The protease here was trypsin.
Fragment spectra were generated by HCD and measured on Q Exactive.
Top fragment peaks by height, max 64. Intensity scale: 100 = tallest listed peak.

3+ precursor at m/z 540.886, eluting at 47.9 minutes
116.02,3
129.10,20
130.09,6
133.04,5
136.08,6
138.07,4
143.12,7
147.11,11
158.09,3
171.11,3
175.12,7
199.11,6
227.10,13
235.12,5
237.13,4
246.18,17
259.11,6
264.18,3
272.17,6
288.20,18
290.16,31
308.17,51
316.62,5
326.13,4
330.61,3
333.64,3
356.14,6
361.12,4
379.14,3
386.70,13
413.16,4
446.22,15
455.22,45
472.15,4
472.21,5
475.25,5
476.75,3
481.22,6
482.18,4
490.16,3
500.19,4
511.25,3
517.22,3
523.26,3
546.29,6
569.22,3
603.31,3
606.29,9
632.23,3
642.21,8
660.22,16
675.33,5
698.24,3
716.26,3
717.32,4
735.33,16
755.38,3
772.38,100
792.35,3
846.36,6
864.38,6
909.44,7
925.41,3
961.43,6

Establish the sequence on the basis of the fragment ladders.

The precursor ion at m/z 540.886 carries charge 3+, so its neutral mass is 1619.636 Da.

y ions: C-terminus first, starting mass water plus a proton (19.018):
y1 147.11: +128.09 = K
y2 246.18: +99.07 = V
y4 475.25: +229.07 = a gap that may be D + N (this step gives no order)
y5 606.29: +131.04 = M
y6 735.33: +129.04 = E
y7 864.38: +129.05 = E
y8 961.43: +97.05 = P
What is left from the last y ion to MH+: 659.21 = a stretch of undetermined residues

b ions, from the N-terminus, starting at a proton (1.007):
b(n) 326.13: +325.12 = a stretch of undetermined residues
b(n) 413.16: +87.03 = S
b(n) 500.19: +87.03 = S
b(n) 660.22: +160.03 = C(+57.02)

These steps get as far as {325.12}SSC[+57.0215]PEEM{229.07}VK, leaving the gaps open.

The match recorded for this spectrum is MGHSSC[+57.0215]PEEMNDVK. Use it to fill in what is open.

- MGH: calculated 325.121, observed 325.12
- ND: calculated 229.070, observed 229.07
The peptide's calculated mass is 1619.638 Da.

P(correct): 0.99
Interpreted peaks: y1 = 147.11; y2 = 246.18; y4 = 475.25; y5 = 606.29; y6 = 735.33; y7 = 864.38; y8 = 961.43; y8^2 = 481.22; b3 = 326.13; b4 = 413.16; b5 = 500.19; b6 = 660.22; b6^2 = 330.61; b7^2 = 379.14; y1-H2O = 129.10; y1-NH3 = 130.09; y6-H2O = 717.32; y7-H2O = 846.36; y8-H2O^2 = 472.21; b5-H2O = 482.18; b6-H2O = 642.21; a6 = 632.23; int(PEE) = 356.14; int(MND) = 361.12; int(EMND) = 490.16; int(PEEMND) = 716.26; C(cam) immonium = 133.04